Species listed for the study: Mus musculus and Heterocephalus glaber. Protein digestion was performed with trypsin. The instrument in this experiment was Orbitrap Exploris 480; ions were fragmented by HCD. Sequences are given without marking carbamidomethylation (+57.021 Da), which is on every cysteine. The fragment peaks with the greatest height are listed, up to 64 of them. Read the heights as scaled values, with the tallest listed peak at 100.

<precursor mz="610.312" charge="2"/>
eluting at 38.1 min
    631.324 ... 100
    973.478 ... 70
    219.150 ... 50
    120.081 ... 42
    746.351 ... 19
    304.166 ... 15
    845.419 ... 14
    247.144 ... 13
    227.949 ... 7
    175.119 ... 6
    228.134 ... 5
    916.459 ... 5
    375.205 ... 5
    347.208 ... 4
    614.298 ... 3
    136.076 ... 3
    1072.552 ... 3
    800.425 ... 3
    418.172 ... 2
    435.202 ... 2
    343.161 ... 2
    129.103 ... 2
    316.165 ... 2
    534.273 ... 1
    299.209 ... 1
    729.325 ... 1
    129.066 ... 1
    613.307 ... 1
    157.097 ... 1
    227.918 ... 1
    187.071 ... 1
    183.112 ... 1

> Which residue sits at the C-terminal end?
R, arginine.

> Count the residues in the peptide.
Residues: 11.

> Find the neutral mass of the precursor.
1218.609 Da, which is the difference m/z − 1.00728 multiplied by 2.

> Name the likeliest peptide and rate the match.
FVGAVDPVMER
Posterior probability: 99%

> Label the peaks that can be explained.
175.12 is y(1)+; 435.20 is y(3)+; 534.27 is y(4)+; 631.32 is y(5)+; 316.17 is y(5)++; 746.35 is y(6)+; 845.42 is y(7)+; 973.48 is y(9)+; 1072.55 is y(10)+; 247.14 is b(2)+; 304.17 is b(3)+; 375.21 is b(4)+; 916.46 is b(9)+; 418.17 is y(3)-NH3+; 613.31 is y(5)-H2O+; 614.30 is y(5)-NH3+; 729.33 is y(6)-NH3+; 219.15 is a(2)+; 347.21 is a(4)+; 129.07 is int(GA); 129.10 is int(VG-CO); 157.10 is int(VG); 228.13 is int(VGA); 343.16 is int(GAVD); 120.08 is imm. F